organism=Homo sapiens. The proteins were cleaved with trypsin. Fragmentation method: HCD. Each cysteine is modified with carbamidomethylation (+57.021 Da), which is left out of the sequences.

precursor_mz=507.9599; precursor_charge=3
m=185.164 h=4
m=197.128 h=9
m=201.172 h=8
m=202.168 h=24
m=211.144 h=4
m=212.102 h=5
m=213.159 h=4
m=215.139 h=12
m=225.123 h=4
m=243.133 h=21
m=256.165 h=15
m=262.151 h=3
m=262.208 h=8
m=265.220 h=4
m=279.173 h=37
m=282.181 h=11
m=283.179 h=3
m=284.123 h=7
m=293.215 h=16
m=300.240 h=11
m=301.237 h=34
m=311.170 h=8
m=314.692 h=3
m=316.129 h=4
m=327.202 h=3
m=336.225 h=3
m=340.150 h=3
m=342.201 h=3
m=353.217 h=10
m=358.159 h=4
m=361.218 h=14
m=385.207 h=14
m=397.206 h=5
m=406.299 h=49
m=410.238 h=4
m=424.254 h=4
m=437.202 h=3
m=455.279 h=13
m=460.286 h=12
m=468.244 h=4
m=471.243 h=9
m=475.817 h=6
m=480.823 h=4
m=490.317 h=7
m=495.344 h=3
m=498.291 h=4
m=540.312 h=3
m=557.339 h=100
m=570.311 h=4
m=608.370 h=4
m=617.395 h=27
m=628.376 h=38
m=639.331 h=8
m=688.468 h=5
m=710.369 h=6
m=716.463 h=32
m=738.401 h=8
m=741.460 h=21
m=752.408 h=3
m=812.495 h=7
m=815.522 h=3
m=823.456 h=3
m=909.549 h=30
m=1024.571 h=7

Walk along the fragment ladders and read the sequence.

Precursor: m/z 507.9599; charge: 3+; neutral mass: 1520.858 Da.

y ions: C-terminus first, starting mass water plus a proton (19.018):
y2 262.151: +243.133 = maybe D + K, or R + S; order not shown
y3 361.218: +99.067 = V
y4 460.286: +99.068 = V
y5 557.339: +97.053 = P
y6 628.376: +71.037 = A
y7 741.460: +113.084 = L/I
y8 812.495: +71.035 = A
y9 909.549: +97.054 = P
y10 1024.571: +115.022 = D
From the last y ion up to MH+: 497.29 = a gap that this step does not resolve

The b series goes from the N-terminus, and its starting value is a proton (1.007):
b2 256.165: +255.158 = maybe R + V; order not shown
b3 385.207: +129.042 = E
b4 498.291: +113.084 = L/I
b6 710.369: +212.078 = maybe D + P; order not shown

Result: [255.158 Da]ELDPALAPVV[243.133 Da], incomplete where a mass is shown. Any L could be I.

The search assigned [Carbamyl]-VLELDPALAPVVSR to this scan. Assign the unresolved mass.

[Carbamyl]-VL accounts for the 255.158 gap (calc. 255.158).
SR accounts for the 243.133 gap (calc. 243.133).
Its calculated mass is 1520.856 Da, and the precursor gives 1520.858.

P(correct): 0.99
Peaks accounted for:
197.128: internal PV
215.139: internal LE-CO
225.123: internal LE-H2O
243.133: internal LE
256.165: b2
262.151: y2
279.173: y5++
282.181: internal PAL
284.123: internal DPA
314.692: y6++
340.150: internal ELD-H2O
353.217: internal PALA
358.159: internal ELD
361.218: y3
385.207: b3
397.206: internal LDPA
455.279: y9++
460.286: y4
471.243: internal LELD
498.291: b4
540.312: y5-NH3
557.339: y5
628.376: y6
710.369: b6
741.460: y7
812.495: y8
909.549: y9
1024.571: y10